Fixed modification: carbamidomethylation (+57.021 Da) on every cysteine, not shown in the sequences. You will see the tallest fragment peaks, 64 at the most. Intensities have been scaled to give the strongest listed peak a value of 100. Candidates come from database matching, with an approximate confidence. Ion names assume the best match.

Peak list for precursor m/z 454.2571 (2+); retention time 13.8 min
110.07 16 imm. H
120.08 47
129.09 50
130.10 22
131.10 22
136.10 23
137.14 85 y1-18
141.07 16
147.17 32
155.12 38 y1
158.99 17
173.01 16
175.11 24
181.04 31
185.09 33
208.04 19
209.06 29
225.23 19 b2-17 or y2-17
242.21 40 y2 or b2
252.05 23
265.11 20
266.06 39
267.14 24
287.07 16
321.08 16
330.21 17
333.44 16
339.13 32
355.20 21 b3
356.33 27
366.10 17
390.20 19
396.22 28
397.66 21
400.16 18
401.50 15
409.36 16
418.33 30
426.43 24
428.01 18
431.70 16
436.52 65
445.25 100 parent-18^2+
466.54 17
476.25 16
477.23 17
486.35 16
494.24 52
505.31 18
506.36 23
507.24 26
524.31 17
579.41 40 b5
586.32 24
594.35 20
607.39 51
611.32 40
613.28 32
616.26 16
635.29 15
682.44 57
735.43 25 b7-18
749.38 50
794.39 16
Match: QIISHSSK[+8.0142] - moderate
Precursor neutral mass: 906.500 Da

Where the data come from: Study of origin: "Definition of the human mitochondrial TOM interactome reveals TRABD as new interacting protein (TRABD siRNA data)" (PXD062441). The sample analysed here came from Homo sapiens. Conditions of this sample: strain: HEK293 Flp-In T-REx; material: whole cell lysate; medium: SILAC DMEM high glucose with 10% dialyzed FBS; time: 72 h after siRNA transfection; silac mix: TRABD siRNA versus non-targeting siRNA. Cleavage enzyme: trypsin. Fragmentation was carried out by HCD, with Orbitrap Ascend as the instrument. Fragment m/z values are accurate only to about 0.5.